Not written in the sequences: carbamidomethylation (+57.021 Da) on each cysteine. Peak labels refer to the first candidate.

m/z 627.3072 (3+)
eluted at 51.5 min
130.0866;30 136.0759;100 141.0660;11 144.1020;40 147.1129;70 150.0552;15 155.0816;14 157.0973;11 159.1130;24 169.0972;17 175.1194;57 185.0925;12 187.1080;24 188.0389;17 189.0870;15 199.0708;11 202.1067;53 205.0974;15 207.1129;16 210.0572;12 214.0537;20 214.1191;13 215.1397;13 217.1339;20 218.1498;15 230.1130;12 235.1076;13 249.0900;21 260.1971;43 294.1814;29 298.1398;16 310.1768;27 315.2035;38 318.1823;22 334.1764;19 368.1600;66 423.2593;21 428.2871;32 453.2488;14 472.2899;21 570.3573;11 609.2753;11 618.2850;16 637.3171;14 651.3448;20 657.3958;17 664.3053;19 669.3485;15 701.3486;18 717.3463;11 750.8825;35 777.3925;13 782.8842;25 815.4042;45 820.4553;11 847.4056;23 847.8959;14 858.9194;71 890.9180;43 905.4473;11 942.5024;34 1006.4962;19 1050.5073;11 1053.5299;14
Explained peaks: y1+ +R = 175.1194 | y5+ = 618.2850 | y6+ +V = 717.3463 | y11++ = 637.3171 | y12++ +Q = 701.3486 | y13++ +Y = 782.8842 | y14++ +E = 847.4056 | y15++ +S = 890.9180 | b2+ +VS = 187.1080 | y10-CH4SO+ = 1053.5299 | y12-CH4SO++ = 669.3485 | y13-CH4SO++ = 750.8825 | y14-CH4SO++ = 815.4042 | y15-CH4SO++ = 858.9194 | b2-H2O+ = 169.0972 | b3-H2O+ = 298.1398 | a2+ = 159.1130 | imm. Y = 136.0759
Sequence: VSEYQRPGVM[Oxidation]VNEAER
P(correct): 99%
Modifications: oxidation on M10
Molecular formula: C78H126N24O28S
Calculated monoisotopic mass: 1878.8894 Da
Error: +5.5 ppm
Bond coverage: 8 of 15
From protein: Ribonucleoside-diphosphate reductase small chain (rnr-2, P42170)
Position in protein: 358-373
Protein's organism: Caenorhabditis elegans
Measured neutral mass: 1878.900 Da
Order not shown by the fragments: R6-M10, N12-E15
Likely also present: GM[Oxidation]DDYSAAPIAK (2+, m/z 627.79): y1+ = 147.1129 | y2+ = 218.1498 | y4+ = 428.2871 | y6+ = 570.3573 | y7+ = 657.3958 | y8+ = 820.4553 | y10+ = 1050.5073

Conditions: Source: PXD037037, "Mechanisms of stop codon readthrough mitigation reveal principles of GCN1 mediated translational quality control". Species in the dataset: Caenorhabditis elegans and Homo sapiens. Enzymatic digestion was performed using trypsin. Acquisition details: instrument Q Exactive HF, fragmentation HCD.